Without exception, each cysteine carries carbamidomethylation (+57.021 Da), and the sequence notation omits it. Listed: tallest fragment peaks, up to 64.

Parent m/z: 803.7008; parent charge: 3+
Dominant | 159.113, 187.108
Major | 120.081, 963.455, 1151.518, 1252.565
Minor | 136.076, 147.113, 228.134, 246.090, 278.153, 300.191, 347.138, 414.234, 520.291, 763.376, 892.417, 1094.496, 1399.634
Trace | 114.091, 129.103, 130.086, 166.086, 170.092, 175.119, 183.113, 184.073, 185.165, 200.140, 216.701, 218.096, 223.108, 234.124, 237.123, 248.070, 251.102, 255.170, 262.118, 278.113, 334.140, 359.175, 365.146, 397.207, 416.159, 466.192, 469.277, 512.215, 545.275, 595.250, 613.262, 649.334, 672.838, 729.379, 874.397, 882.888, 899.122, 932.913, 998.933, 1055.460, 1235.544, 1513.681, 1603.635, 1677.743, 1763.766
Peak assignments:
F immonium	120.08
y1-18	129.10
y1-17	130.09
Y immonium	136.08
y1	147.11
a2	159.11
b2	187.11
IN-28 internal	200.14
NM-28 internal	218.10
SY-28 internal	223.11
IN internal	228.13
NF-28 internal	234.12
NM internal	246.09
SY internal	251.10
NF internal	262.12
YN internal	278.11
y2	278.15
b3	300.19
NMT internal	347.14
INM internal	359.18
SYN internal	365.15
b4-17	397.21
b4	414.23
TSYN internal	466.19
SYNF internal	512.22
y3	520.29
b5	545.28
y4	649.33
y5	763.38
y6	892.42
y15(2+)	932.91
y7	963.46
y17(2+)	1055.46
y8	1094.50
y9	1151.52
y10-17	1235.54
y10	1252.57
y11	1399.63
y12	1513.68
y14	1763.77
Peptide call: SVINMTSYNFTGMAENEK(gg)MK (99%)
Chemical formula: C101H161N27O35S3
Calculated monoisotopic mass: 2408.0811 Da
Share of listed intensity explained: 86%
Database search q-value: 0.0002
Protein: serine C-palmitoyltransferase (A0A0F7SQL4)
Location: 143-162
Organism: Phaffia rhodozyma
Observed mass: 2408.081 Da
Order not fixed by the main ion series: S1-V2, S7-Y8

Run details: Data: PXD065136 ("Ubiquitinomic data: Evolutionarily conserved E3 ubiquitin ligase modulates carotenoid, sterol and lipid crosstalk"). The analysed material came from Phaffia rhodozyma. Proteins were cut into peptides with trypsin. Run on Q Exactive HF-X, fragmented with HCD.